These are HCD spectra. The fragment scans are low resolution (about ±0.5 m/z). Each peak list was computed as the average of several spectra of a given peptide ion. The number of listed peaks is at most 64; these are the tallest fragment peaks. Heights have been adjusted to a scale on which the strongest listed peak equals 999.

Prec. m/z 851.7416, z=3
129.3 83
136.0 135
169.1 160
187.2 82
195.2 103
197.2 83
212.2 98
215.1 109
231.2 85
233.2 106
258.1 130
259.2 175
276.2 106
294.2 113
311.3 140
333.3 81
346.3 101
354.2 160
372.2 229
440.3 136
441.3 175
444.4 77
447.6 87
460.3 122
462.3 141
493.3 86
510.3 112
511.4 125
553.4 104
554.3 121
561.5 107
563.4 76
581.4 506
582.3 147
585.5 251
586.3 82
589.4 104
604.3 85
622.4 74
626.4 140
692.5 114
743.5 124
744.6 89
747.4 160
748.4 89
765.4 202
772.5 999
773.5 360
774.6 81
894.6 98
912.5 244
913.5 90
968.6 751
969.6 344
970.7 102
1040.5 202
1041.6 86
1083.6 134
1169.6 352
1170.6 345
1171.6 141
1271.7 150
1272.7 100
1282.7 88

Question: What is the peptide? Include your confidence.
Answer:
  HGVSEAPSFQELTSDPVPNVEADK (0.99)

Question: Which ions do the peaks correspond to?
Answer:
y7: 772.5
y9: 968.6
b6: 581.4
y7 iso1: 773.5
b11: 1169.6
y11: 1170.6
y9 iso1: 969.6
b11 2+: 585.5
b9: 912.5
b8: 765.4
b10: 1040.5
b8-H2O: 747.4
y12: 1271.7
b6 iso1: 582.3
y4: 462.3
y11 iso1: 1171.6
y10: 1083.6
b13 2+: 692.5
b3: 294.2
b5: 510.3
y5: 561.5
b3-H2O: 276.2
a6: 553.4
b2: 195.2
y12 iso1: 1272.7
b9 iso1: 913.5
b8-H2O iso1: 748.4
b12: 1282.7
b10 iso1: 1041.6
y3: 333.3
y4-H2O: 444.4
b6-H2O: 563.4

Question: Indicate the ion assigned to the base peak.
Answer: That's y7 at m/z 772.5, in other words the last 7 residues (PNVEADK), charge 1+.